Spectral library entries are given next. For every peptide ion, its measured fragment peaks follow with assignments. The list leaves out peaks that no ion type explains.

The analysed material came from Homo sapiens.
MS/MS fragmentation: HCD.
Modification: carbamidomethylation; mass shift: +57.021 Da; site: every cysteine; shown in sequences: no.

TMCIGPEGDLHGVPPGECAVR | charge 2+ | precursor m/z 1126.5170
885.424 100 <y8>
1367.610 26 <b13>
1041.515 22 <y10>
1178.574 13 <y11>
1268.539 12 <b12>
175.119 10 <y1>
1339.615 10 <a13>
1746.821 9 <y17>
393.125 9 <b3>
133.043 9 <immonium C(cam)>
1291.656 8 <y12>
873.915 8 <y17++>
845.403 7 <y16++>
788.372 6 <y7>
868.398 6 <y8-NH3>
1463.707 5 <y14>
984.492 5 <y9>
1689.790 4 <y16>
505.255 4 <y4>
1010.470 4 <y19++>
930.461 3 <y18++>
110.071 3 <immonium H>
233.096 3 <b2>
867.414 3 <y8-H2O>
Match probability: 0.99

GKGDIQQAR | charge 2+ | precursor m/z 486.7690
787.412 100 <y7>
615.363 27 <y5>
186.126 24 <b2>
502.278 16 <y4>
730.392 16 <y6>
458.258 8 <y8++>
358.176 7 <b4>
169.098 7 <b2-NH3>
478.260 6 <precursor-NH3++>
175.120 6 <y1>
374.218 6 <y3>
246.158 5 <y2>
443.265 2 <a5>
449.748 2 <y8-NH3++>
770.384 2 <y7-NH3>
243.147 2 <b3>
471.259 2 <b5>
225.137 1 <b3-H2O>
Match probability: 0.99

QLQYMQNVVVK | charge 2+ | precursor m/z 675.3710
353.185 100 <b3-NH3>
224.141 43 <b2-H2O>
817.471 43 <y7>
980.535 39 <y8>
130.087 37 <y1-NH3>
147.114 37 <y1>
214.156 37 <a2>
129.104 35 <y1-H2O>
246.184 35 <y2>
225.125 34 <b2-NH3>
352.201 30 <b3-H2O>
136.077 30 <immonium Y>
686.430 27 <y6>
516.250 27 <b4-NH3>
242.152 25 <b2>
888.412 24 <b7-H2O>
987.479 22 <b8-H2O>
345.252 21 <y3>
558.362 21 <y5>
342.181 11 <internal QNV>
669.403 10 <y6-NH3>
370.214 10 <b3>
1091.564 9 <y9-NH3>
313.190 9 <internal NVV>
1108.580 8 <y9>
444.321 7 <y4>
774.361 7 <b6-H2O>
260.108 6 <internal MQ>
646.318 5 <b5-H2O>
214.122 5 <internal NV>
Match probability: 0.99

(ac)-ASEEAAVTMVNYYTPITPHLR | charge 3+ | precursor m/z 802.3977
833.500 100 <y7>
136.076 77 <immonium Y>
459.172 57 <b4>
312.120 41 <b3-H2O>
1097.613 40 <y9>
522.315 39 <y4>
934.547 39 <y8>
530.209 38 <b5>
217.082 36 <internal SE>
330.130 33 <b3>
346.123 30 <internal SEE>
175.119 29 <y1>
199.071 28 <internal SE-H2O>
102.056 26 <immonium E>
201.087 25 <b2>
110.072 24 <immonium H>
233.094 22 <internal TM>
1260.681 19 <y10>
441.165 17 <b4-H2O>
183.076 17 <b2-H2O>
623.359 16 <y5>
189.087 15 <internal SE-CO>
205.100 14 <internal TM-CO>
601.245 14 <b6>
171.113 13 <internal AV>
235.119 13 <internal PH>
143.118 11 <internal AV-CO>
214.119 11 <internal VN>
201.123 11 <internal VT>
250.119 11 <internal NY-CO>
332.164 10 <internal VTM>
417.249 9 <y7++>
278.113 6 <internal NY>
Match probability: 0.99

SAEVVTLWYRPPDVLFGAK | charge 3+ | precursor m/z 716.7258
881.989 100 <y15++ isotope>
288.119 78 <b3>
831.953 62 <y14++>
881.491 60 <y15++>
159.077 53 <b2>
131.082 50 <a2>
725.390 47 <y12++ isotope>
724.888 46 <y12++>
931.032 26 <y16++>
387.190 25 <b4>
631.849 25 <y11++>
995.546 23 <y17++>
943.521 21 <y9>
120.081 21 <immonium F>
275.172 20 <y3>
422.240 20 <y4>
129.103 19 <y1-H2O>
781.435 19 <y13++>
147.114 14 <y1>
634.391 13 <y6>
201.124 13 <y2-NH3>
359.194 11 <a4>
229.120 11 <internal EV>
130.087 11 <y1-NH3>
159.091 7 <immonium W>
215.140 6 <internal TL>
136.076 5 <immonium Y>
199.144 5 <internal VV>
218.151 4 <y2>
550.317 4 <y10++>
369.176 4 <b4-H2O>
201.088 4 <internal AE>
310.142 4 <internal PPD>
187.145 4 <internal TL-CO>
486.257 3 <b5>
Match probability: 0.99